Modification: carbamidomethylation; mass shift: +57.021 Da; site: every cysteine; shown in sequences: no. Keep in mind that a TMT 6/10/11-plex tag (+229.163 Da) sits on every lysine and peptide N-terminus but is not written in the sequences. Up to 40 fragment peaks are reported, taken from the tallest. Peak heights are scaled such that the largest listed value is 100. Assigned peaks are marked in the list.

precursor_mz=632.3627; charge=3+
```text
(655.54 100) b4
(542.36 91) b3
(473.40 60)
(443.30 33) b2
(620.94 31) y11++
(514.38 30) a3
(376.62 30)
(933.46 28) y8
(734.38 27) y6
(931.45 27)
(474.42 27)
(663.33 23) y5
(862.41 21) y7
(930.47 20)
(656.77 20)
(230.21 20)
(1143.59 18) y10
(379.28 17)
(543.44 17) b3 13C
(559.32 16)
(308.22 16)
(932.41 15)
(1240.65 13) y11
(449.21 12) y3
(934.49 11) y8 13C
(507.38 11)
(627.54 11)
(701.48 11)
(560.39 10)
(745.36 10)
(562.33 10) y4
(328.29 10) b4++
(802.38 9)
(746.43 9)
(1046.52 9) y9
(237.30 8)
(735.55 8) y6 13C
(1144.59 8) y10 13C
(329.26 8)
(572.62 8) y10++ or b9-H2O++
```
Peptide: VNVIPPLAQATINCR
Confidence: almost certain, 99%
Elemental formula: C80[13C]4H144N23[15N]O23S | Precursor mass error: +0.1 ppm | Intensity explained: 59% | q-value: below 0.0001 | Protein match: N-fatty-acyl-amino acid synthase/hydrolase PM20D1 (Pm20d1, Q8C165) | Residues: 350-364 | Precursor neutral mass: 1894.066 Da

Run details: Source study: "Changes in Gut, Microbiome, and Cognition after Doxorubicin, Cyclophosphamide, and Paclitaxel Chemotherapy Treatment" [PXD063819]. The material is from Mus musculus. Proteins were subjected to digestion with trypsin. Data were collected on Orbitrap Eclipse. Fragments were measured at unit resolution, so match them within 0.5 m/z.